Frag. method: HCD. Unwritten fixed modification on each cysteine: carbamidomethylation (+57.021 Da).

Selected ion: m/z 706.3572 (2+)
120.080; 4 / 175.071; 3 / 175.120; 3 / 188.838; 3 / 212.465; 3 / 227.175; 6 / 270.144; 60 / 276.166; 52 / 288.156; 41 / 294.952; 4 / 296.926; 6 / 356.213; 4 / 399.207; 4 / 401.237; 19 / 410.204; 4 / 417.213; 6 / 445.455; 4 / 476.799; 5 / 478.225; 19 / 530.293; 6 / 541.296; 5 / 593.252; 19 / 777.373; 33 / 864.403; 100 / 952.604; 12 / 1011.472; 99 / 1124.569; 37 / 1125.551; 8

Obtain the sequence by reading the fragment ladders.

At charge 2+, a precursor m/z of 706.3572 gives a neutral mass of 1410.700 Da.

From a start of water plus a proton (19.018), the y ions read from the C-terminal end:
y1 175.120: +156.102 = R
y2 276.166: +101.046 = T
y4 478.225: +202.059 = possibly A + M, or D + S (order not shown)
y5 593.252: +115.027 = D
y7 777.373: +184.121 = possibly A + L/I (order not shown)
y8 864.403: +87.030 = S
y9 1011.472: +147.069 = F
y10 1124.569: +113.097 = L/I
From the last y ion to the whole peptide (MH+): 287.14 = possibly M + R, or T + W (order not shown)

b ladder (N-terminus first), start = proton (1.007):
b2 175.071: +174.064 = a mass that would fit S + S
b3 288.156: +113.085 = L/I
b4 401.237: +113.081 = L/I

So far the sequence reads [gap 174.064]LLFS[gap 184.121]D[gap 202.059]TR, with masses in place of the unread parts. L = Leu or Ile.

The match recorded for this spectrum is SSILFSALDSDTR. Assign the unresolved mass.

174.064 Da is SS, whose residues add up to 174.064.
184.121 Da is AL, whose residues add up to 184.121.
202.059 Da is SD, whose residues add up to 202.059.
The whole peptide comes to 1410.699 Da, against 1410.700 measured.

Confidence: 0.99
Marked peaks:
120.080	Imm-F
175.071	b2
175.120	y1
227.175	internal-IL
270.144	b3-H2O
276.166	y2
288.156	b3
401.237	b4
478.225	y4
530.293	b5-H2O
593.252	y5
777.373	y7
864.403	y8
1011.472	y9
1124.569	y10